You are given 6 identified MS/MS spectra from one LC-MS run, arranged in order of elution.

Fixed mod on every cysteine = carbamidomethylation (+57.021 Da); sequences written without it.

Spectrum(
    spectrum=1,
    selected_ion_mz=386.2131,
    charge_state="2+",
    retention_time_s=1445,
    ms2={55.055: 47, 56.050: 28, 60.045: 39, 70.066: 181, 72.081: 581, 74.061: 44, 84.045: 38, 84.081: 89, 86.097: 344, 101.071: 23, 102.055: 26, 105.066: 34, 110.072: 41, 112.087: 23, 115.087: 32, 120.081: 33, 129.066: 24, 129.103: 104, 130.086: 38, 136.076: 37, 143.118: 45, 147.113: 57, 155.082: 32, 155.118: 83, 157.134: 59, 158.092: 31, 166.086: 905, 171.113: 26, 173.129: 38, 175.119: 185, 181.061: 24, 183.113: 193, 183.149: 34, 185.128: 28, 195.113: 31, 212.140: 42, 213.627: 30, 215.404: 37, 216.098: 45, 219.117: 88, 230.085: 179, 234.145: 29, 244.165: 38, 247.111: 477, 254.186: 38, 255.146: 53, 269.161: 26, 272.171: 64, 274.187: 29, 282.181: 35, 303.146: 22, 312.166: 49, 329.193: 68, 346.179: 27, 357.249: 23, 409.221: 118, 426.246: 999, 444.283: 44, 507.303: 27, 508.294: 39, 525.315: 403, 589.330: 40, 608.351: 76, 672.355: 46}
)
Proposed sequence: VM[+15.9949]VPGPR (confidence 0.99)
Mods: oxidation on M2
Molecular formula: C33H58N10O9S
Calculated monoisotopic mass: 770.4109 Da
Protein match: Epiplakin (EPPK1, P58107)
Organism: Homo sapiens
Peak identities:
mz,ion
70.066,P immonium
72.081,V immonium
112.087,R-NH3 immonium
155.082,internal-PG
158.092,y1-NH3
175.119,y1
183.113,b2-CH4SO
213.627,y4++
219.117,a2
247.111,b2
255.146,y2-NH3
272.171,y2
282.181,b3-CH4SO
312.166,y3-NH3
329.193,y3
346.179,b3
409.221,y4-NH3
426.246,y4
525.315,y5
608.351,y6-CH4SO
672.355,y6

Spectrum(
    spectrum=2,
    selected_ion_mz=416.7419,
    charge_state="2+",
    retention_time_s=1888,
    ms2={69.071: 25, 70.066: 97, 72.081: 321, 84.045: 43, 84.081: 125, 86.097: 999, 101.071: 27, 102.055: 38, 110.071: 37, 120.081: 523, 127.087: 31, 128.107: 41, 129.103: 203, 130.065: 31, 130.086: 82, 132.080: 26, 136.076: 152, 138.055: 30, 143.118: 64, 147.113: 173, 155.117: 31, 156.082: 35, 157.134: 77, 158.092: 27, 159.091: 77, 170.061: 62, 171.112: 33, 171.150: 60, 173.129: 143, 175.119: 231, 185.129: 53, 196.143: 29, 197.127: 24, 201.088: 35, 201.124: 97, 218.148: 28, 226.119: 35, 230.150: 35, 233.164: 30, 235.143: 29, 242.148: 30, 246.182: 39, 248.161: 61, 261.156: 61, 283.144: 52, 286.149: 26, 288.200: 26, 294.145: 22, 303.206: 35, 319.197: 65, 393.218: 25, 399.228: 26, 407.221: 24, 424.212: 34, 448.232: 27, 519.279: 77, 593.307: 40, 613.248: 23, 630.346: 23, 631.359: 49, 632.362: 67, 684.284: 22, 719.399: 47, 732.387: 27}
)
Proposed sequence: LSLAEATK (confidence 0.99)
Mods: none
Molecular formula: C36H65N9O13
Calculated monoisotopic mass: 831.4702 Da
Protein match: Interferon-induced GTP-binding protein Mx2 (MX2, P20592)
Organism: Homo sapiens
Peak identities:
mz,ion
84.045,E-H2O immonium
84.081,K-NH3 immonium
86.097,L/I immonium
102.055,E immonium
129.103,y1-H2O
130.086,y1-NH3
147.113,y1
173.129,a2
201.124,b2
230.150,y2-H2O
248.161,y2
319.197,y3
519.279,y5
632.362,y6
719.399,y7

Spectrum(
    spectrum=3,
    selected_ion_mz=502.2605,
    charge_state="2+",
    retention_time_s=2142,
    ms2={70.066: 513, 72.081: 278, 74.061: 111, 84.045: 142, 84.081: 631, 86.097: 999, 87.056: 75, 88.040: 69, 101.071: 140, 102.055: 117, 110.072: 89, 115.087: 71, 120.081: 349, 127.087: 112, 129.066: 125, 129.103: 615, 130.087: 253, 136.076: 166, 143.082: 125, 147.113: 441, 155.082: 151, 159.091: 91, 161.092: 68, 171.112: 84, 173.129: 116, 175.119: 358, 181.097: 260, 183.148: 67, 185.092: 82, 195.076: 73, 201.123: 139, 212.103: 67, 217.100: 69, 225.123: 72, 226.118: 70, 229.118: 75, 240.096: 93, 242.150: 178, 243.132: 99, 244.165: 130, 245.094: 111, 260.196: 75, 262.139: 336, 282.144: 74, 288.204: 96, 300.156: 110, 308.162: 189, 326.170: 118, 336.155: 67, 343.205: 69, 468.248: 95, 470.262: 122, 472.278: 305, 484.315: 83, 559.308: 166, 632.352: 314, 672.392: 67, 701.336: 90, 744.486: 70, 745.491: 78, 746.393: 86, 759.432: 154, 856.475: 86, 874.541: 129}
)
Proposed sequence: M[+15.9949]PSLSPIDK (confidence 0.99)
Mods: oxidation on M1
Molecular formula: C43H74N10O15S
Calculated monoisotopic mass: 1002.5056 Da
Protein match: Unconventional myosin-Ib (MYO1B, O43795)
Organism: Homo sapiens
Peak identities:
mz,ion
70.066,P immonium
84.081,K-NH3 immonium
86.097,L/I immonium
88.040,D immonium
129.103,y1-H2O
130.087,y1-NH3
147.113,y1
181.097,b2-CH4SO
217.100,a2
245.094,b2
262.139,y2
326.170,internal-PID
468.248,b5-CH4SO
470.262,prec-CH4SO++
472.278,y4
559.308,y5
672.392,y6
759.432,y7
856.475,y8

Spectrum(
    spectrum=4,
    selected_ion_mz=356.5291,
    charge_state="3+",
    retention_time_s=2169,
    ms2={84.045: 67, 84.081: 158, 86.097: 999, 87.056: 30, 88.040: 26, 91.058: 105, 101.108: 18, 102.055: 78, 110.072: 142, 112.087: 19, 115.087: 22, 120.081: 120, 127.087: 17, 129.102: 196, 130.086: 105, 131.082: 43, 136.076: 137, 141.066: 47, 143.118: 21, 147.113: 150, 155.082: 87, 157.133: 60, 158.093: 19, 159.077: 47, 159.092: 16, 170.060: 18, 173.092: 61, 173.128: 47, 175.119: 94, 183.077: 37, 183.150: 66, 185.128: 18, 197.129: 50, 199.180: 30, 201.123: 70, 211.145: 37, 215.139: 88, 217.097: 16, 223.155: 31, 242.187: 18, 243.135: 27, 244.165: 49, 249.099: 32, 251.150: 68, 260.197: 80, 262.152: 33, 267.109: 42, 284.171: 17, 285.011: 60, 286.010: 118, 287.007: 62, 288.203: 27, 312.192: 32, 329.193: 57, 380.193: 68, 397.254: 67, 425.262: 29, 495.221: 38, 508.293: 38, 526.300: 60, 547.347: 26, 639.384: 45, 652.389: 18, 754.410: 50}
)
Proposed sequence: IEADLEHLK (confidence 0.99)
Mods: none
Molecular formula: C47H78N12O16
Calculated monoisotopic mass: 1066.5659 Da
Protein match: Rho guanine nucleotide exchange factor 12 (ARHGEF12, Q9NZN5)
Organism: Homo sapiens
Peak identities:
mz,ion
84.045,E-H2O immonium
84.081,K-NH3 immonium
86.097,L/I immonium
88.040,D immonium
101.108,K immonium
102.055,E immonium
110.072,H immonium
129.102,y1-H2O
130.086,y1-NH3
147.113,y1
215.139,a2
223.155,internal-HL-CO
242.187,y2-H2O
243.135,b2
249.099,internal-EH-H2O
251.150,internal-HL
260.197,y2
267.109,internal-EH
380.193,internal-LEH
397.254,y3
495.221,internal-DLEH
508.293,y4-H2O
526.300,y4
639.384,y5
754.410,y6

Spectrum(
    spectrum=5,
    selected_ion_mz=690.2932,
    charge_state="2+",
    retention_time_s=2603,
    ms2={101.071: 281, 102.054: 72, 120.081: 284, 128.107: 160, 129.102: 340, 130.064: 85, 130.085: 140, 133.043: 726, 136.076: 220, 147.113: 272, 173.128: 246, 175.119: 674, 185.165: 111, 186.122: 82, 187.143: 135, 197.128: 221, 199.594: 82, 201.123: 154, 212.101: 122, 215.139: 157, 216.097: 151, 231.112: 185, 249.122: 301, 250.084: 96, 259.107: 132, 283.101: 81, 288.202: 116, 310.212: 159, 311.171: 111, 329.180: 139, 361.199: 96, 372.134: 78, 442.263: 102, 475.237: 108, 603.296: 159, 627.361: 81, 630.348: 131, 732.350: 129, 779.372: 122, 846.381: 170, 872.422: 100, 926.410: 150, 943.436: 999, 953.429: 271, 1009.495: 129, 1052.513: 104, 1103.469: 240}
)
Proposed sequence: EFCPNEQNWR (confidence 0.99)
Mods: only the fixed ones
Molecular formula: C59H82N18O19S
Calculated monoisotopic mass: 1378.5724 Da
Protein match: DnaJ homolog subfamily A member 4 (DNAJA4, Q8WW22)
Organism: Homo sapiens
Peak identities:
mz,ion
101.071,Q immonium
102.054,a1
120.081,F immonium
133.043,C(cam) immonium
175.119,y1
249.122,a2
259.107,b2-H2O
361.199,y2
372.134,internal-CPN
475.237,y3
603.296,y4
732.350,y5
846.381,y6
926.410,y7-NH3
943.436,y7
1103.469,y8

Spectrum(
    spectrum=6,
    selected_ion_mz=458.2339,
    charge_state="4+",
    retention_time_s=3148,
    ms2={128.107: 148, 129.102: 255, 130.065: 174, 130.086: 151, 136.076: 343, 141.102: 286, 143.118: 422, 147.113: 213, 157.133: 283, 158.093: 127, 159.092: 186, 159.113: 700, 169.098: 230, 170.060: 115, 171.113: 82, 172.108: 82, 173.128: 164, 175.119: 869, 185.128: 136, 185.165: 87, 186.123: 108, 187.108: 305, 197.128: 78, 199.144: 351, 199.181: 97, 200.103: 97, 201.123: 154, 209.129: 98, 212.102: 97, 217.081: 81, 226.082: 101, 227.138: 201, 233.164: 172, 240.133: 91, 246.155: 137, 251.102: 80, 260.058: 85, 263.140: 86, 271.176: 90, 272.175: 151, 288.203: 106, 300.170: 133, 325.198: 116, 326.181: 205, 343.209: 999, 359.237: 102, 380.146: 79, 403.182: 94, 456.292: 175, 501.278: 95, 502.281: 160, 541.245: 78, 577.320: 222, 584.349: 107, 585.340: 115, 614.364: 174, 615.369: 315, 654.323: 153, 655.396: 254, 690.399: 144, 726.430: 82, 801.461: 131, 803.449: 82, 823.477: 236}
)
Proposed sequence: SVTDYAQQNPAAQIPAR (confidence 0.99)
Mods: none
Molecular formula: C78H124N24O27
Calculated monoisotopic mass: 1828.9068 Da
Protein match: Isoform 6 of Unconventional myosin-VI (MYO6, Q9UM54-6)
Organism: Homo sapiens
Peak identities:
mz,ion
136.076,Y immonium
158.093,y1-NH3
159.113,a2
169.098,b2-H2O
172.108,y3++
173.128,internal-VT-CO
175.119,y1
187.108,b2
200.103,internal-AQ
201.123,internal-VT
212.102,internal-NP
217.081,internal-TD
240.133,internal-PAA
246.155,y2
325.198,y3-H2O
326.181,y3-NH3
343.209,y3
380.146,internal-TDY
403.182,b4
456.292,y4
584.349,y5
655.396,y6
726.430,y7
823.477,y8

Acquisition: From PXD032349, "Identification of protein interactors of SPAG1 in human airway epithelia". Origin (species): Homo sapiens. The digesting enzyme was trypsin. Spectra were recorded on Q Exactive HF using HCD fragmentation.